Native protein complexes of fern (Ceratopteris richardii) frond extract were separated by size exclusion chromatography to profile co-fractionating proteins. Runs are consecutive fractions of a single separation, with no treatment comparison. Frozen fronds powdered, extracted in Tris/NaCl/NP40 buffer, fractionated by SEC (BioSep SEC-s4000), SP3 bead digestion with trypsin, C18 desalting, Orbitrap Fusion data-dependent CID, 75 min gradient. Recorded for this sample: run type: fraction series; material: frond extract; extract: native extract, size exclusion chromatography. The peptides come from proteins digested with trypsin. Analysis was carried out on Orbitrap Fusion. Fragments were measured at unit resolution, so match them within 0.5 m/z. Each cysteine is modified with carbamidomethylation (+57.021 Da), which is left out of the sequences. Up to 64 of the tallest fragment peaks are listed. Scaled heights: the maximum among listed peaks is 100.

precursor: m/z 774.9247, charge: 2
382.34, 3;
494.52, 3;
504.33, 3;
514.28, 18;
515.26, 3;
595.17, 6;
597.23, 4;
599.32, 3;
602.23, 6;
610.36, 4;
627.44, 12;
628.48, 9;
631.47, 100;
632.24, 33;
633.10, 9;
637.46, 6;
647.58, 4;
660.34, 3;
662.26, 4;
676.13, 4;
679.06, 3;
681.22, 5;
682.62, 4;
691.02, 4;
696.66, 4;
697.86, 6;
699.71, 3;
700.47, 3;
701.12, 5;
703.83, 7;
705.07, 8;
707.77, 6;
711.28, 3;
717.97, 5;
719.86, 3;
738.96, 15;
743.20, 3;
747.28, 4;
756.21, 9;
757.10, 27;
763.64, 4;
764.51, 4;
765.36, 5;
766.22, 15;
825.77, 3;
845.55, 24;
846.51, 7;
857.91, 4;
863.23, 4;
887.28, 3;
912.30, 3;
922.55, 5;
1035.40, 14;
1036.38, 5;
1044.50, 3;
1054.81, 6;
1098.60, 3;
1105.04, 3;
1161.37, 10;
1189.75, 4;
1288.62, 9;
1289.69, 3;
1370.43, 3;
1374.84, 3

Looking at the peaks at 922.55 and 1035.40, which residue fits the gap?
The gap amounts to 112.85; the matching residue is leucine or isoleucine (L/I) at residue mass 113.08.

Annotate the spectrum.
514.28 y4
627.44 y5 +L
845.55 y7 +AF
1288.62 y12
504.33 b5
922.55 b9
1035.40 b10 +L
1374.84 b13 +PLE
610.36 y5-NH3
766.22 precursor-H2O^2
515.26 y4 isotope
846.51 y7 isotope
1036.38 b10 isotope
1289.69 y12 isotope

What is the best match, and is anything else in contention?
1. FIGADSLAFLPLER (prob. 0.99)